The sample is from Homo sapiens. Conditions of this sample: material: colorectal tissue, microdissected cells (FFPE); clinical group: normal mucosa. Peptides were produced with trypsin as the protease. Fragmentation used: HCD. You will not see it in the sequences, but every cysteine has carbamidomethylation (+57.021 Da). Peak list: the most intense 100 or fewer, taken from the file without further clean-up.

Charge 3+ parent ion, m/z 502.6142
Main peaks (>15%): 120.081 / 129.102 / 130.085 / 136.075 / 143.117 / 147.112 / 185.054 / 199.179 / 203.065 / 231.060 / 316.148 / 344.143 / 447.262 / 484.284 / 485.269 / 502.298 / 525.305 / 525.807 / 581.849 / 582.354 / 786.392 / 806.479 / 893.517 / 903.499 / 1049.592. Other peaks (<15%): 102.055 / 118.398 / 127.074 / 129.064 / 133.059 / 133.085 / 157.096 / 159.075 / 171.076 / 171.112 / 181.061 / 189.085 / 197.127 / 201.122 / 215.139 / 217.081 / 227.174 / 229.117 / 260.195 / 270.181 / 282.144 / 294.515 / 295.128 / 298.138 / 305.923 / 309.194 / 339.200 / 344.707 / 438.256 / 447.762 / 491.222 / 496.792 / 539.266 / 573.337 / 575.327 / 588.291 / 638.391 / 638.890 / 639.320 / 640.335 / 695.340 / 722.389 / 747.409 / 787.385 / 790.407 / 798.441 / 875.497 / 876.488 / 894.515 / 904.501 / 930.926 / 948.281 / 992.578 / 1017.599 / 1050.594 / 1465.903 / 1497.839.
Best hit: DDILGVSYNRLIK 99%
Mods: none
Theoretical neutral mass: 1504.8249 Da
Precursor error: -2.8 ppm
Share of listed intensity explained: 63%
Bond coverage: 8 of 12
From protein: Fermitin family homolog 1 (FERMT1, Q9BQL6)
Position in protein: 580-592
Measured neutral mass: 1504.821 Da
Order not shown by the fragments: Y8-L11
Assigned peaks:
- 147.112: y1
- 260.195: y2
- 806.479: y6
- 893.517: y7
- 447.262: y7²⁺
- 992.578: y8
- 496.792: y8²⁺
- 1049.592: y9
- 525.305: y9²⁺
- 581.849: y10²⁺
- 638.391: y11²⁺
- 231.060: b2
- 344.143: b3
- 129.102: y1-H2O
- 130.085: y1-NH3
- 875.497: y7-H2O
- 876.488: y7-NH3
- 438.256: y7-H2O²⁺
- 573.337: y10-NH3²⁺
- 203.065: a2
- 316.148: a3
- 143.117: internal LG-CO
- 157.096: internal GV
- 171.112: internal LG
- 199.179: internal IL-CO
- 201.122: internal DI-CO
- 227.174: internal IL
- 229.117: internal DI
- 270.181: internal LGV
- 136.075: immonium Y
- 447.762: y7²⁺ 13C
- 525.807: y9²⁺ 13C
- 582.354: y10²⁺ 13C
- 638.890: y11²⁺ 13C
- 894.515: y7 13C
- 1050.594: y9 13C